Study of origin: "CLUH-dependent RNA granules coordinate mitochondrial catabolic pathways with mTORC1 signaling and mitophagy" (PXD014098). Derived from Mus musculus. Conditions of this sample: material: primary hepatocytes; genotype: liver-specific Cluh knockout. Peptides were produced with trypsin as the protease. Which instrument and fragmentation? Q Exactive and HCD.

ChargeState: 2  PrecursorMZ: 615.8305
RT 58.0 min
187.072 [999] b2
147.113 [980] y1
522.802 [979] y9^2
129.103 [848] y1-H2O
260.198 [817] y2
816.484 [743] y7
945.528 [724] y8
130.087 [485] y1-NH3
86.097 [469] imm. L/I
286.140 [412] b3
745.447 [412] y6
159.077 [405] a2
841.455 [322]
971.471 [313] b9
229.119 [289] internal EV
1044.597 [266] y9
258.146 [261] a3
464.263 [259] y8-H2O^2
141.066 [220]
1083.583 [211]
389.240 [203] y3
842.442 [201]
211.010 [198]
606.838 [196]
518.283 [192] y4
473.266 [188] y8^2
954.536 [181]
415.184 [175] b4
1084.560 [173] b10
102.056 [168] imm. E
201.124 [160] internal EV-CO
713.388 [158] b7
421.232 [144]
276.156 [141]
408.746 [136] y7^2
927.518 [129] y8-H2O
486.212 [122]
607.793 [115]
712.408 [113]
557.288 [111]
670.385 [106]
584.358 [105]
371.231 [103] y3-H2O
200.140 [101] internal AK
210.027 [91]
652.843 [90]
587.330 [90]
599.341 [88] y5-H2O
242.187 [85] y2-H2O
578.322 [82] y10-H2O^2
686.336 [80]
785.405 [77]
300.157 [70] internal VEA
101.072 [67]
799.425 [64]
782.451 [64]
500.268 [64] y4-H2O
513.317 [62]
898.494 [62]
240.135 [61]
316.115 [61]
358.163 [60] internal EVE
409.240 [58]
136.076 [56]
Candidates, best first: {"GEVEAKVEELK": "99%"}
PTMs: none
Theoretical neutral mass: 1229.6503 Da
Precursor error: -3.2 ppm
Explained intensity: 78%
Species: Mus musculus
Residues whose order the peaks leave open: G1-E2, K6-V7